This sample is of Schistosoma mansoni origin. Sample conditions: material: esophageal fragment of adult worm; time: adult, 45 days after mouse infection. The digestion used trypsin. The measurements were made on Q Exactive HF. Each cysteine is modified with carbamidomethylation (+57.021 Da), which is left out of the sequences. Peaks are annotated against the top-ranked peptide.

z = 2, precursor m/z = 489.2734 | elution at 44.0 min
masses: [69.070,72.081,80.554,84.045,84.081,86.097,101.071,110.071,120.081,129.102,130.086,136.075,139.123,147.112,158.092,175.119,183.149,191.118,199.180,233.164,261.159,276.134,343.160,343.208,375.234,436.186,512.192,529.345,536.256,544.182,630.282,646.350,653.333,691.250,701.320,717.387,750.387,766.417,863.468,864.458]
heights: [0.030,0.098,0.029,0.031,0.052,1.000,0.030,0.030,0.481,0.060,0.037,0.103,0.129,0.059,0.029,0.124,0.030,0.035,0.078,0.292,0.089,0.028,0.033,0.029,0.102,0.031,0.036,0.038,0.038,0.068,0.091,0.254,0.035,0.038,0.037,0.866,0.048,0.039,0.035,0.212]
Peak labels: 147.112 [y1 +K]; 646.350 [y5]; 864.458 [y7 +FA]; 261.159 [b2 +LF]; 717.387 [b6]; 129.102 [y1-H2O]; 130.086 [y1-NH3]; 233.164 [a2]; 84.045 [imm E-H2O]; 84.081 [imm K-NH3]; 86.097 [imm L/I]; 101.071 [imm Q]; 120.081 [imm F]
Proposed peptides:
- LFAKEQNK, 80%
- IFAGVDVTR, 15%
More than one sequence is compatible with the scan.
Measured neutral mass: 976.532 Da